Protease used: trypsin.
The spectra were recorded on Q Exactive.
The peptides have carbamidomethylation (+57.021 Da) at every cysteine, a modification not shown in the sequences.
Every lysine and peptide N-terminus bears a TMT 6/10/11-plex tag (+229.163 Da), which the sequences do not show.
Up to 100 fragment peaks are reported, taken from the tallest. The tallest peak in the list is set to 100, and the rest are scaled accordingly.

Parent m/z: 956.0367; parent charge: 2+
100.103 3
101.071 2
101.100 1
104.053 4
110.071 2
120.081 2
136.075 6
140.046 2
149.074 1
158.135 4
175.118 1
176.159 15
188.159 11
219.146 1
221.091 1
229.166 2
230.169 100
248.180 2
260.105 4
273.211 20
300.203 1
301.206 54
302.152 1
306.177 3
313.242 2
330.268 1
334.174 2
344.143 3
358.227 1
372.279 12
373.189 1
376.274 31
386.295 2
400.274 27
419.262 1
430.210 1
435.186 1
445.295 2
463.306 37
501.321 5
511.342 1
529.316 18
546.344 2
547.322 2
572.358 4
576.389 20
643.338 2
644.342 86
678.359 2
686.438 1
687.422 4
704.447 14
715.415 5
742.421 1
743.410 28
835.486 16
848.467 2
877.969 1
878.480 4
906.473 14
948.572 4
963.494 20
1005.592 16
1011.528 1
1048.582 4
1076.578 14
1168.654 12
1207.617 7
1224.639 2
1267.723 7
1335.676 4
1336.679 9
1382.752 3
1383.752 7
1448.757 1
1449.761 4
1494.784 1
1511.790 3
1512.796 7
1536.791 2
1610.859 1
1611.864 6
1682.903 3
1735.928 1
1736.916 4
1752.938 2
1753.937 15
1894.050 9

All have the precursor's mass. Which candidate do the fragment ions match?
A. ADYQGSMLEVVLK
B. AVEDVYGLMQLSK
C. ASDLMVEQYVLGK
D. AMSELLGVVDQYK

B, namely AVEDVYGLMQLSK. b and y ions matched: 3 for A, 23 for B, 3 for C and 3 for D.

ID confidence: 0.99
Ion assignments: y1 (376.274) | y2 (463.306) | y3 (576.389) | y4 (704.447) | y5 (835.486) | y6 (948.572) | y7 (1005.592) | y8 (1168.654) | y9 (1267.723) | y10 (1382.752) | y11 (1511.790) | y12 (1610.859) | b1 (301.206) | b2 (400.274) | b3 (529.316) | b4 (644.342) | b5 (743.410) | b6 (906.473) | b7 (963.494) | b8 (1076.578) | b9 (1207.617) | b10 (1335.676) | b11 (1448.757) | y2-18 (445.295) | y4-18 (686.438) | y4-17 (687.422) | a1 (273.211) | a2 (372.279) | a3 (501.321) | a5 (715.415) | a6 (878.480) | a8 (1048.582) | internal YG (221.091) | internal MQ (260.105) | internal GLM (302.152) | internal YGL (334.174) | internal VED (344.143) | internal LMQ (373.189) | internal GLMQ (430.210) | internal DVYG (435.186) | imm(Q) (101.071) | imm(M) (104.053) | imm(Y) (136.075) | tag ion (230.169)